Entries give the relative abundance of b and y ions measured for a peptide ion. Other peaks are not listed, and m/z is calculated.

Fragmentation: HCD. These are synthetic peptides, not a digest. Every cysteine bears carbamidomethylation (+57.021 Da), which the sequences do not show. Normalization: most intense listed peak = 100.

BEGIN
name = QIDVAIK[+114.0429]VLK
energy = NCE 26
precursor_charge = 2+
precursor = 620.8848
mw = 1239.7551
Mass	RelativeIntensity	ion
147.113	20.00	y1
242.150	23.00	b2
260.197	10.00	y2
357.177	9.00	b3
359.265	10.00	y3
442.800	7.00	y7++
456.245	6.00	b4
500.313	10.00	y8++
527.282	5.00	b5
556.856	2.00	y9++
601.403	42.99	y4
640.366	2.00	b6
714.487	42.99	y5
785.524	100.00	y6
882.504	3.00	b7
884.593	18.01	y7
981.573	2.00	b8
999.620	97.02	y8
1094.657	4.00	b9
1112.704	5.00	y9
END

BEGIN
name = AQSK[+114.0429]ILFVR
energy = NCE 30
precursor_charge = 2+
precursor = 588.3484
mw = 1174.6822
Mass	RelativeIntensity	ion
175.119	26.00	y1
200.103	39.99	b2
274.187	18.01	y2
287.135	6.00	b3
421.256	32.01	y3
445.285	3.00	y6++
488.801	30.00	y7++
529.273	4.00	b4
534.340	40.99	y4
642.357	6.00	b5
647.424	52.00	y5
755.441	6.00	b6
889.562	20.00	y6
902.509	5.00	b7
976.594	100.00	y7
END

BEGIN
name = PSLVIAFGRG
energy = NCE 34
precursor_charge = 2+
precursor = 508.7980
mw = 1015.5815
Mass	RelativeIntensity	ion
185.092	34.01	b2
289.162	6.00	y3
298.176	45.00	b3
397.245	25.00	b4
436.230	15.00	y4
507.267	60.01	y5
510.329	4.00	b5
620.352	100.00	y6
719.420	56.98	y7
832.504	37.99	y8
919.536	52.00	y9
END

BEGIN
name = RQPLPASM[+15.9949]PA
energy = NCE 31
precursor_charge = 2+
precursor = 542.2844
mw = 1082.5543
Mass	RelativeIntensity	ion
187.108	100.00	y2
285.167	4.00	b2
296.682	4.00	b5++
332.200	2.00	b6++
334.143	4.00	y3
375.716	2.00	b7++
449.234	3.00	b8++
495.304	26.00	b4
589.265	7.00	y6
663.394	14.00	b6
750.426	11.00	b7
897.461	66.02	b8
END